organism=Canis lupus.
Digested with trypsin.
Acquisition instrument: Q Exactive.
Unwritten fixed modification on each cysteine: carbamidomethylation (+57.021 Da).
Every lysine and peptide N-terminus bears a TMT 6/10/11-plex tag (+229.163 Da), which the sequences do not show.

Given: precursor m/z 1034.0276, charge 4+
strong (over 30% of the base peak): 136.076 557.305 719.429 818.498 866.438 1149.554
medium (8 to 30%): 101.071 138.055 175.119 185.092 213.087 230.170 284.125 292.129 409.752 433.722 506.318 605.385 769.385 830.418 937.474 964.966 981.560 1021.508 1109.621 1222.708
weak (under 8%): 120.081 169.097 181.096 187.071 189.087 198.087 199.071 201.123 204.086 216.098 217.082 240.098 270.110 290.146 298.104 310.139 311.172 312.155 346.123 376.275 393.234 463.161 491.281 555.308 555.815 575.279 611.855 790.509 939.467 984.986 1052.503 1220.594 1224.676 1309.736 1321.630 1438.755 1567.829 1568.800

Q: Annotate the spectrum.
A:
  101.071 imm Q
  136.076 imm Y
  169.097 int AP
  175.119 y1
  185.092 int PD-CO
  187.071 int EG
  189.087 int ST
  198.087 int QS-H2O
  199.071 int SE-H2O
  201.123 int IS
  213.087 int PD
  216.098 int QS
  217.082 int SE
  230.170 intact tag
  284.125 int APD
  290.146 y2
  292.129 int YQ
  310.139 int PPD
  346.123 int SEE
  393.234 b1
  433.722 y8++
  506.318 b2
  557.305 y5
  575.279 y11++
  605.385 b3
  719.429 b4
  769.385 y7
  818.498 b5
  866.438 y8
  937.474 y9
  981.560 b6
  1052.503 y10
  1109.621 b7
  1149.554 y11
  1220.594 y12
  1222.708 b8
  1309.736 b9
  1321.630 y13
  1567.829 b11

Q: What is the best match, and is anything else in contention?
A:
- YIVNVYQISEEGEQSLILSTSQTTAPDAPPDPAVDR	99%

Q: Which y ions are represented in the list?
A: y1, y2, y5, y7, y8, y9, y10, y11, y12 and y13.

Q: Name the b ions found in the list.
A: b1, b2, b3, b4, b5, b6, b7, b8, b9 and b11.

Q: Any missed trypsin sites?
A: Zero.

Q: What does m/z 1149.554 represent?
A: For m/z 1149.554, the assignment is y11: the last 11 residues (PDAPPDPAVDR), charge 1+.